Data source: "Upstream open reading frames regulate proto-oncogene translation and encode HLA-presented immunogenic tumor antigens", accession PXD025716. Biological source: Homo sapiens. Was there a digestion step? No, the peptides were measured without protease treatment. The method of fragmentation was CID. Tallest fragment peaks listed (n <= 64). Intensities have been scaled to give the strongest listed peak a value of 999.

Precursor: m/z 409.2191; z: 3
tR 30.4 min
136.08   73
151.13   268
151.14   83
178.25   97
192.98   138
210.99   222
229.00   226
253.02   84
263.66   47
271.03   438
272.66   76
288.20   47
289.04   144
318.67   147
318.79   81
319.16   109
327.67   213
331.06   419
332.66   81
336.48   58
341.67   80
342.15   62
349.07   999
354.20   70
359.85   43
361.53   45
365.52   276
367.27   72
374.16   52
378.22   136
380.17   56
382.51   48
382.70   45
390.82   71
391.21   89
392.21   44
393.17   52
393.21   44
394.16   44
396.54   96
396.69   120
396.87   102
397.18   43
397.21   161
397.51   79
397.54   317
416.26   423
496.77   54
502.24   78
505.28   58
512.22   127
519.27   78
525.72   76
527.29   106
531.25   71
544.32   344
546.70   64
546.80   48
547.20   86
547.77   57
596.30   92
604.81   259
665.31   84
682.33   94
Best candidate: QRFSYQQRL
Match confidence: very high, 99%
Competing matches: n/a
Calculated mass: 1224.6364 Da
Precursor mass error: -0.7 ppm
Explained intensity: 23%
Bond coverage: 5 of 8
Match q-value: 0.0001
Source protein: Centromere protein S (CENPS, Q8N2Z9)
Protein positions: 11-19
Peak assignments: imm. Y at 136.08, y4^2 at 272.66, y2 at 288.20, b5-H2O^2 at 332.66, b5^2 at 341.67, y5^2 at 354.20, RFS internal at 391.21, b6-H2O^2 at 396.69, b6-NH3^2 at 397.18, y3 at 416.26, b4-NH3 at 502.24, b4 at 519.27, y4-NH3 at 527.29, y4 at 544.32, b8^2 at 547.77, b5-NH3 at 665.31, b5 at 682.33